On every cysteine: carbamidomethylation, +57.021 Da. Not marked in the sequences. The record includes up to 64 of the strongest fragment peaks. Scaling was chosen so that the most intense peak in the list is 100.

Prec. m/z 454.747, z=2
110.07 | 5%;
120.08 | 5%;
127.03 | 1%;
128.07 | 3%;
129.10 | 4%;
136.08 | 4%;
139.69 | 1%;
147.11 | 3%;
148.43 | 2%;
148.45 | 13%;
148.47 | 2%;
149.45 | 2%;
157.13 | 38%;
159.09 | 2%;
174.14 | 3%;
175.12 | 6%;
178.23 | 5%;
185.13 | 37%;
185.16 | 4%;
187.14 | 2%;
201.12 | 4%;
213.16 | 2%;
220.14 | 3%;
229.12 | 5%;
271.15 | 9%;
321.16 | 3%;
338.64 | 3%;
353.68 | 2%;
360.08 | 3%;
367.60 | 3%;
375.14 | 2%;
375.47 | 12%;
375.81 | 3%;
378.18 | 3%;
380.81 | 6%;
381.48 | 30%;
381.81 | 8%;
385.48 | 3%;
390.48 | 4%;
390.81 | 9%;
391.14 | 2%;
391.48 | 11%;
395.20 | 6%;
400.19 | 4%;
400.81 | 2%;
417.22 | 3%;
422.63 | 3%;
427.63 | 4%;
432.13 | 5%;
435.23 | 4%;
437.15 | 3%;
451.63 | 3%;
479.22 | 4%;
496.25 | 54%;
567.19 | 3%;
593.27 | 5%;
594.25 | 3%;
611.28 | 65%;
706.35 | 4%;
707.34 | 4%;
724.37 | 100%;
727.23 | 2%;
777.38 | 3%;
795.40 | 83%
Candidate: IAIDTGYR
Certainty: secure
Mods: none | Elemental formula: C40H65N11O13 | Intensity explained: 67% | Bonds covered: 6 of 7 | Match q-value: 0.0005
Peak annotations: y6+ 724.37, y7+ 795.40, y5+ 611.28, y4+ 496.25, a2+ 157.13, b2+ 185.13, y3+ 395.20, y1+ 175.12, internal ID 229.12, y5-H2O+ 593.27, y6-H2O+ 706.35, internal ID-CO 201.12, y4-NH3+ 479.22, y6-NH3+ 707.34, imm Y 136.08, y3-NH3+ 378.18, y2-NH3+ 321.16, y6-H2O++ 353.68

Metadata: Proteins were proteolysed with trypsin. Tandem mass spectra were obtained on Orbitrap Fusion Lumos by means of HCD fragmentation.